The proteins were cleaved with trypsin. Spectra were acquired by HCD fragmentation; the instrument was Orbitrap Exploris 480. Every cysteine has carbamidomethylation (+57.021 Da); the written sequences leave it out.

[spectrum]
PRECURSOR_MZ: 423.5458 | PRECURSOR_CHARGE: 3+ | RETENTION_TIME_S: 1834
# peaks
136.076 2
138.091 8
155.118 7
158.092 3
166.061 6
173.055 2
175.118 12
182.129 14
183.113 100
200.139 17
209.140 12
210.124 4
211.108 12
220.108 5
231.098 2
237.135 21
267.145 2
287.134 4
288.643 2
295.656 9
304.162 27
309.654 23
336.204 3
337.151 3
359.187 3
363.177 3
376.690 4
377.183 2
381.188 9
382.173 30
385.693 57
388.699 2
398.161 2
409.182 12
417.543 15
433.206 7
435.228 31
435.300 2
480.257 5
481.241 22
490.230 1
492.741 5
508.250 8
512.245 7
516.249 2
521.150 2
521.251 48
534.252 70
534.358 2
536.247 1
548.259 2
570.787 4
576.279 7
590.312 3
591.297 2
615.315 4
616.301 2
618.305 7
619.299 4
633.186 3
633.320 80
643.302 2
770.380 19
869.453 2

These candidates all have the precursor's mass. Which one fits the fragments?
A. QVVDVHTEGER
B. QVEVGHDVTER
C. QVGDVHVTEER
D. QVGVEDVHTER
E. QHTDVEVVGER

Chosen: C (QVGDVHVTEER).

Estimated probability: 0.99
Peaks accounted for:
m/z 158.092: y1-NH3
m/z 173.055: int GD
m/z 175.118: y1
m/z 200.139: a2
m/z 209.140: int VH-CO
m/z 210.124: b2-H2O
m/z 211.108: b2-NH3
m/z 231.098: int TE
m/z 237.135: int VH
m/z 267.145: b3-H2O
m/z 287.134: y2-NH3
m/z 304.162: y2
m/z 309.654: b6-H2O++
m/z 336.204: int VHV
m/z 359.187: b7-H2O++
m/z 376.690: y6-H2O++
m/z 377.183: y6-NH3++
m/z 382.173: b4-H2O
m/z 385.693: y6++
m/z 409.182: int GDVH
m/z 417.543: parent-H2O+++
m/z 433.206: y3
m/z 435.228: y7++
m/z 481.241: b5-H2O
m/z 492.741: y8++
m/z 512.245: y9-H2O++
m/z 521.251: y9++
m/z 534.252: y4
m/z 570.787: y10++
m/z 615.315: y5-H2O
m/z 618.305: b6-H2O
m/z 633.320: y5
m/z 770.380: y6
m/z 869.453: y7